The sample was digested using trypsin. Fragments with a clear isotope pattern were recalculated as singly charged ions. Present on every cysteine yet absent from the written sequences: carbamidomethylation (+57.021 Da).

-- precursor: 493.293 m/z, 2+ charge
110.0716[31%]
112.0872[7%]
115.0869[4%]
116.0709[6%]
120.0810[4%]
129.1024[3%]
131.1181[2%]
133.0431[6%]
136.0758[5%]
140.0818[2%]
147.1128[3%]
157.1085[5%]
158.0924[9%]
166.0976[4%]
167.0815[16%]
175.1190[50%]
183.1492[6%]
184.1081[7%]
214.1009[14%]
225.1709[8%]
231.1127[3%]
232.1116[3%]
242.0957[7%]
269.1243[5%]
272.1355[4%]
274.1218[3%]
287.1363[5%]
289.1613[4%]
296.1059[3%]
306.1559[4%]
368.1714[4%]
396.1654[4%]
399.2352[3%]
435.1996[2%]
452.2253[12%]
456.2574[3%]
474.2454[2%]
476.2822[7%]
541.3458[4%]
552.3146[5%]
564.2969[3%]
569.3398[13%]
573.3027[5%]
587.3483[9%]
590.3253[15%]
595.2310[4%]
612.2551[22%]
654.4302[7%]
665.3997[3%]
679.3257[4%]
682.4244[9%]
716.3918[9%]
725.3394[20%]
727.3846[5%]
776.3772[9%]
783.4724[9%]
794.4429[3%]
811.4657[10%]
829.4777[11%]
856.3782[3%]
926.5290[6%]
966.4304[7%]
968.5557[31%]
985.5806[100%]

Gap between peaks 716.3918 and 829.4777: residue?
The spacing comes out at 113.0859. That corresponds to leucine or isoleucine (L/I), residue mass 113.0841.

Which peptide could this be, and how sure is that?
RIEGLIER
Certainty: very high

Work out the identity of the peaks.
imm R-NH3 = 112.0872 | y1-H2O = 157.1085 | y1-NH3 = 158.0924 | y1 = 175.1190 | y2-NH3 = 287.1363 | b3 = 399.2352 | b4 = 456.2574 | a5 = 541.3458 | b5-NH3 = 552.3146 | b5 = 569.3398 | y5 = 587.3483 | a6 = 654.4302 | b6-NH3 = 665.3997 | b6 = 682.4244 | y6 = 716.3918 | a7 = 783.4724 | b7-NH3 = 794.4429 | b7 = 811.4657 | y7 = 829.4777 | prec = 985.5806